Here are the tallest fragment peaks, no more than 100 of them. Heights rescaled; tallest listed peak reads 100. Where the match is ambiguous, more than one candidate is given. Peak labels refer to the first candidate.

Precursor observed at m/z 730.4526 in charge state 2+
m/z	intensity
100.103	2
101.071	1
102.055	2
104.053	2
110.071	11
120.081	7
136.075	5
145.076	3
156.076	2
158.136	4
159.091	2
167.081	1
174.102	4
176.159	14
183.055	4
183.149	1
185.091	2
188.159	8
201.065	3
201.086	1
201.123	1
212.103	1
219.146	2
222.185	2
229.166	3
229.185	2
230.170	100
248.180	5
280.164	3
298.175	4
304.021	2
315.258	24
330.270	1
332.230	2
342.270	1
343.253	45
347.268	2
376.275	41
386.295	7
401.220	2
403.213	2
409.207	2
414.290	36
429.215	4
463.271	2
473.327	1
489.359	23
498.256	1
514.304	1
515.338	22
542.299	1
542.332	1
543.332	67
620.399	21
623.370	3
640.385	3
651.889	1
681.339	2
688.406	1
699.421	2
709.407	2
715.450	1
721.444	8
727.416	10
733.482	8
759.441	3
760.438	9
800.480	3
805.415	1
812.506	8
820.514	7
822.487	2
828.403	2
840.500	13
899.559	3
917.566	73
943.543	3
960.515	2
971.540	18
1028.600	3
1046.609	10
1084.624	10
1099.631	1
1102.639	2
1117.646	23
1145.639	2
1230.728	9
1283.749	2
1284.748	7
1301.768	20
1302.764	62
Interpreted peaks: {"102.055": "imm. E", "104.053": "imm. M", "167.081": "PS-H2O internal", "185.091": "PS internal", "201.086": "AE internal", "201.123": "SL internal", "230.170": "intact tag", "280.164": "PSL-H2O internal", "298.175": "PSL internal", "315.258": "a1+", "343.253": "b1+", "376.275": "y1+", "386.295": "a2+", "414.290": "b2+", "429.215": "PSLM internal", "489.359": "y2+", "515.338": "a3+", "542.299": "PSLML internal", "543.332": "b3+", "620.399": "y3+", "640.385": "b4+", "699.421": "a5+", "709.407": "b5-H2O+", "721.444": "precursor-H2O++", "727.416": "b5+", "733.482": "y4+", "812.506": "a6+", "820.514": "y5+", "822.487": "b6-H2O+", "840.500": "b6+", "899.559": "y6-H2O+", "917.566": "y6+", "943.543": "a7+", "971.540": "b7+", "1028.600": "y7-H2O+", "1046.609": "y7+", "1084.624": "b8+", "1099.631": "y8-H2O+", "1117.646": "y8+"}
Ranked matches:
1. (+229.16)-LAEPSLMLK(+229.16) (confidence 0.99)
Modifications: a TMT 6/10/11-plex tag on the N-terminus and a TMT 6/10/11-plex tag on K9
Mass error: +1.4 ppm
Backbone bonds with an ion: 8 of 8
Observed mass: 1458.891 Da
Residues the ladder does not order: none

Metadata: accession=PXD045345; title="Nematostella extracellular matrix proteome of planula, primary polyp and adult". Sample species: Nematostella vectensis. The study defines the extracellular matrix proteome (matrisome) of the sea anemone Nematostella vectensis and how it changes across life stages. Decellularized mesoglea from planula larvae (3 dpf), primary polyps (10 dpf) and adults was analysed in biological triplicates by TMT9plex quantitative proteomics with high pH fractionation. Sample details: material: decellularized mesoglea (extracellular matrix). Enzyme used for proteolysis: trypsin. Mass spectrometer used: Q Exactive.